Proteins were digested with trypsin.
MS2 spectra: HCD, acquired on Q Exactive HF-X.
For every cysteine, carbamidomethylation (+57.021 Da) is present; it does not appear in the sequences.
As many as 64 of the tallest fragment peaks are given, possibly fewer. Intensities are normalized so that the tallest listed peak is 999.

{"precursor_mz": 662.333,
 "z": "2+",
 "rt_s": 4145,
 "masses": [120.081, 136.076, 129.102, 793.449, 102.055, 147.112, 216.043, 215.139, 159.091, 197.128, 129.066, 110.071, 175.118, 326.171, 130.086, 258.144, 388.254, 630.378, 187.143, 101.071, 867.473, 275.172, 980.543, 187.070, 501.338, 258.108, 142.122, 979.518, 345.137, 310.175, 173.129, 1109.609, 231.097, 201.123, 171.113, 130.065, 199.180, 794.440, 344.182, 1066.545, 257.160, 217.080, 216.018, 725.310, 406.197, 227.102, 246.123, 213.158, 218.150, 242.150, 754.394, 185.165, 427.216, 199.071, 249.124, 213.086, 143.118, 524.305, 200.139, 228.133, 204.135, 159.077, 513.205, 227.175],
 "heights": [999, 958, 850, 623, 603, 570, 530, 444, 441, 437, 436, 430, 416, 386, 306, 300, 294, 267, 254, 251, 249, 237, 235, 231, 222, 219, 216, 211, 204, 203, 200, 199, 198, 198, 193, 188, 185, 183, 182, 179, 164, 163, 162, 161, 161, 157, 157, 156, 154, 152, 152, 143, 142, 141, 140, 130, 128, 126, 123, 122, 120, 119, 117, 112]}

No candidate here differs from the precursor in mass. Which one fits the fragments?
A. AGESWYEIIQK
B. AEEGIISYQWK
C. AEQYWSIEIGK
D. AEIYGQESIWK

A.

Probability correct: 0.99
Marked peaks:
a2	101.071
imm. E	102.055
b2	129.066
y1-H2O	129.102
y1-NH3	130.086
imm. Y	136.076
y1	147.112
imm. W	159.091
y2-H2O	257.160
b3	258.108
y2-NH3	258.144
y2	275.172
b4	345.137
y3	388.254
internal-YEI	406.197
y4	501.338
b5-H2O	513.205
y5	630.378
y6	793.449
y7	979.518
y8	1066.545